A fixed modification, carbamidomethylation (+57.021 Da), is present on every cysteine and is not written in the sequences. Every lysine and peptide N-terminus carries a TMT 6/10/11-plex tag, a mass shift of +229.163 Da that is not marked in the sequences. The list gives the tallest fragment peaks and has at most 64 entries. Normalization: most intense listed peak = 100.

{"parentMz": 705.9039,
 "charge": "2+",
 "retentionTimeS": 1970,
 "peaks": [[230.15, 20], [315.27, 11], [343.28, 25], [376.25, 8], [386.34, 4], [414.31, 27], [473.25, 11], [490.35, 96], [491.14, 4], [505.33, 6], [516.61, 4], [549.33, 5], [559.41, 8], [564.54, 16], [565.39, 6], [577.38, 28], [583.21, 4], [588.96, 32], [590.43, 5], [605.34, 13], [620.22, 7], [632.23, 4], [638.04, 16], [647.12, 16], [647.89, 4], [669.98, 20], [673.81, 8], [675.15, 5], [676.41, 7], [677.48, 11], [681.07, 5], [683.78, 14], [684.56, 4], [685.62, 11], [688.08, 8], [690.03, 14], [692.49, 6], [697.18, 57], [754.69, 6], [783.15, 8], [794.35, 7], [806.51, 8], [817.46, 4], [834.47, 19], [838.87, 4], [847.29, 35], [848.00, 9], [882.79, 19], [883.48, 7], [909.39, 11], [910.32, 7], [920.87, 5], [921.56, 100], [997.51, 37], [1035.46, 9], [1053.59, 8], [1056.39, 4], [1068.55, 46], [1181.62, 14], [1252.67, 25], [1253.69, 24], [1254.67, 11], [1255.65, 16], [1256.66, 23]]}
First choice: LAYQTDNK (near certain)
Modified residues: only the fixed ones
Theoretical neutral mass: 1409.7920 Da
Precursor error: +0.9 ppm
Matched intensity: 52%
Bond coverage: 6 of 7
Protein: Tetratricopeptide repeat protein 19, mitochondrial (TTC19, Q6DKK2)
Location: 125-132
Species: Homo sapiens
Observed mass: 1409.793 Da
Order not shown by the fragments: Q4-T5
Ions assigned: {"315.27": "a1", "343.28": "b1", "376.25": "y1", "386.34": "a2", "414.31": "b2", "473.25": "y2-NH3", "490.35": "y2", "549.33": "a3", "559.41": "b3-H2O", "577.38": "b3", "605.34": "y3", "677.48": "a4", "697.18": "precursor-H2O++", "806.51": "b5", "817.46": "y5-NH3", "834.47": "y5", "921.56": "b6", "997.51": "y6", "1035.46": "b7", "1068.55": "y7"}

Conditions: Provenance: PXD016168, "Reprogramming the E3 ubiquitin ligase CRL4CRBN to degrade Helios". Sample species: Homo sapiens. Experimental condition: run type: fraction series; strain: Jurkat; material: cells; health: T-cell acute lymphoblastic leukemia cell line; time: 4 hours; tmt channels: vehicle (DMSO) x3, ALV1 1 µM, ALV2 1 µM; fraction: 3. Cleaved with trypsin. Acquisition: CID on Orbitrap Fusion Lumos. Expect fragment mass errors of up to 0.5 m/z.